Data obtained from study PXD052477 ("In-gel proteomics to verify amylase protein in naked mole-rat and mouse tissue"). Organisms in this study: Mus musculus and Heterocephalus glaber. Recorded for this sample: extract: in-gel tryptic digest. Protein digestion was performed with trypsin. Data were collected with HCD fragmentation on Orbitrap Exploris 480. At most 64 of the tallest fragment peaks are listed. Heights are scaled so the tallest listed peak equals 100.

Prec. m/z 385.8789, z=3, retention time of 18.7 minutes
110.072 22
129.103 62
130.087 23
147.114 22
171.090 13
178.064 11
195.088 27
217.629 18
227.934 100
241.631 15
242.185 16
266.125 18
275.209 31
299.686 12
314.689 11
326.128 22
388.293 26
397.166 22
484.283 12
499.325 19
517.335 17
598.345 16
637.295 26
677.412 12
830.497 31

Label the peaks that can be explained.
y1 147.114, y2 275.209, y3 388.293, y4 517.335, y7 830.497, y8^2 484.283, b3 326.128, b4 397.166, y1-H2O 129.103, y1-NH3 130.087, y4-H2O 499.325, y5-H2O^2 314.689, internal GH 195.088, internal IK 242.185, internal GHA 266.125, immonium H 110.072

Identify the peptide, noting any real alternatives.
MGHALEEIKK [confident]